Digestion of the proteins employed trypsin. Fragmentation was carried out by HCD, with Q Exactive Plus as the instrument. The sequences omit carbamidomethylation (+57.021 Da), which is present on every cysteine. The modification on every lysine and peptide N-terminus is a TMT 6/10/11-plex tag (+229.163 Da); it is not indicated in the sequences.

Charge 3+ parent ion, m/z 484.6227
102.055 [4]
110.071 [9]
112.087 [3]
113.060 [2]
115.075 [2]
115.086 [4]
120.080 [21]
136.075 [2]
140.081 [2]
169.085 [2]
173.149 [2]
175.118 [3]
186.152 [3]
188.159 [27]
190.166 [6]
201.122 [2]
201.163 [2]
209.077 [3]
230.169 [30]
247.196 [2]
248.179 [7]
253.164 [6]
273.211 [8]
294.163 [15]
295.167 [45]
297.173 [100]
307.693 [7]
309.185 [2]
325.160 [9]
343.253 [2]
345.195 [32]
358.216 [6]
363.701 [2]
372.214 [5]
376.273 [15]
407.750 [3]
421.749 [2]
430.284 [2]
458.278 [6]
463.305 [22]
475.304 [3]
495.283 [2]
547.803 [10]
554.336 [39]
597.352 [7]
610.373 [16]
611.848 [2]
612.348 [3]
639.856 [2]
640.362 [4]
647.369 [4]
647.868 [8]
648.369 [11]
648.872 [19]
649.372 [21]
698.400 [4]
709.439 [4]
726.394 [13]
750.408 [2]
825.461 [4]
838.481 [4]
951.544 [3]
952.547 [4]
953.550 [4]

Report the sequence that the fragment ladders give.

The precursor ion at m/z 484.6227 carries charge 3+, so its neutral mass is 1450.846 Da.

The y series goes from the C-terminus, and its starting value is water plus a proton (19.018):
y1 376.273: +357.255 = K(+229.16)
y2 463.305: +87.032 = S
y3 610.373: +147.068 = F
y4 709.439: +99.066 = V
y5 838.481: +129.042 = E
From: last y ion; to: whole peptide (MH+); difference: 613.37 = an open gap

b ladder, starting at 1.007 for a proton, read from the N-terminus:
b1 345.195: +344.188 = D with the terminal +229.16
b2 458.278: +113.083 = L/I

b 458.278 plus y 838.481 differs from the neutral mass plus two protons by 156.10 = R

Peptide: DLREVFSK | calculated mass: 1450.855 Da. Telling L from I takes more than these masses.

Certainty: 0.99
Peak identities:
102.06: imm(E)
112.09: imm(R-NH3)
120.08: imm(F)
230.17: whole tag
297.17: y3-NH3^2
307.69: b3^2
345.20: b1
363.70: b4-NH3^2
372.21: b4^2
376.27: y1
421.75: b5^2
430.28: a2
458.28: b2
463.31: y2
495.28: b6^2
554.34: y7^2
597.35: b3-NH3
610.37: y3
709.44: y4
726.39: b4-NH3
825.46: b5-NH3
838.48: y5